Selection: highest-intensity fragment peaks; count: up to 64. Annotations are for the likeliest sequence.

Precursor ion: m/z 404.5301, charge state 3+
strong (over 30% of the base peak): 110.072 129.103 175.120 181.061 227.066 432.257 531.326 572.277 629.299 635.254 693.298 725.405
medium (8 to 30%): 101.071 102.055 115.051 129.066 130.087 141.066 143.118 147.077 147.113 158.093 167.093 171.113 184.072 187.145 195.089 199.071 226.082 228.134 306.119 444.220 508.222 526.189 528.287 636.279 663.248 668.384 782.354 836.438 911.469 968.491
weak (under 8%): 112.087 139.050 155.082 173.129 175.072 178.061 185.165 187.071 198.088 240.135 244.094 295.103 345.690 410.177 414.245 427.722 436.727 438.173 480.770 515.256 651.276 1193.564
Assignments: {"175.120": "y1 +R", "432.257": "y4 +GTV", "531.326": "y5 +V", "668.384": "y6 +H", "725.405": "y7 +G", "911.469": "y9 +GE", "968.491": "y10 +G", "244.094": "b2 +QD", "158.093": "y1-NH3", "414.245": "y4-H2O", "836.438": "y8-H2O", "226.082": "b2-H2O", "227.066": "b2-NH3", "526.189": "b6-H2O", "663.248": "b7-H2O", "410.177": "b9-H2O^2", "101.071": "a1", "115.051": "internal GG", "167.093": "internal GH-CO", "187.071": "internal GE", "195.089": "internal GH", "102.055": "immonium E", "110.072": "immonium H", "112.087": "immonium R-NH3"}
Proposed peptide: QDGGEGHVGTVR
Certainty: very strong
Could also be: -
Mods: none | Molecular formula: C48H78N18O19 | Precursor error: -0.5 ppm | Bonds covered: 7 of 11 | Precursor neutral mass: 1210.568 Da

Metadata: The sample was obtained from Homo sapiens. The sample: strain: HCT116 RAD21-mAID-mClover OsTIR1; material: chromatin-bound protein immunoprecipitate. Cleaved with trypsin. MS used: Q Exactive. Peaks come from MaxQuant's processed lists, in which most multiply charged fragments are given as 1+.